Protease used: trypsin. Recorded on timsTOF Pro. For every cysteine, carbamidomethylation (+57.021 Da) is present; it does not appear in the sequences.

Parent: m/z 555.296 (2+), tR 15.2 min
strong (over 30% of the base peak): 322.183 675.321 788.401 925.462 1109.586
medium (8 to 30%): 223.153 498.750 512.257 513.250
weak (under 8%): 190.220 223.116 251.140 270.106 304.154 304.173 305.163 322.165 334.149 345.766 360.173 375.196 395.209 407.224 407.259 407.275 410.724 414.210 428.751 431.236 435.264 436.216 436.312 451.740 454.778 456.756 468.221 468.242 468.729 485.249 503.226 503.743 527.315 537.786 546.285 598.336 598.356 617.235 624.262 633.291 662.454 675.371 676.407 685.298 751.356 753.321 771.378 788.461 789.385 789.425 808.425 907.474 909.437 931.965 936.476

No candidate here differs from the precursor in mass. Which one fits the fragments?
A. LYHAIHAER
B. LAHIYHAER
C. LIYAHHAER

LAHIYHAER, choice B. b and y ion matches: 7 for A, 10 for B and 5 for C.

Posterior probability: 0.99
Assignments: b(3)-H2O = 304.17, b(3) = 322.18, y(3) = 375.20, a(4) = 407.28, HIY internal = 414.21, b(4) = 435.26, b(8)²⁺ = 468.24, AHIY internal = 485.25, y(8)²⁺ = 498.75, y(4) = 512.26, precursor-H2O²⁺ = 546.29, b(5) = 598.34, y(5) = 675.32, y(6)-NH3 = 771.38, y(6) = 788.40, y(7) = 925.46, precursor = 1109.59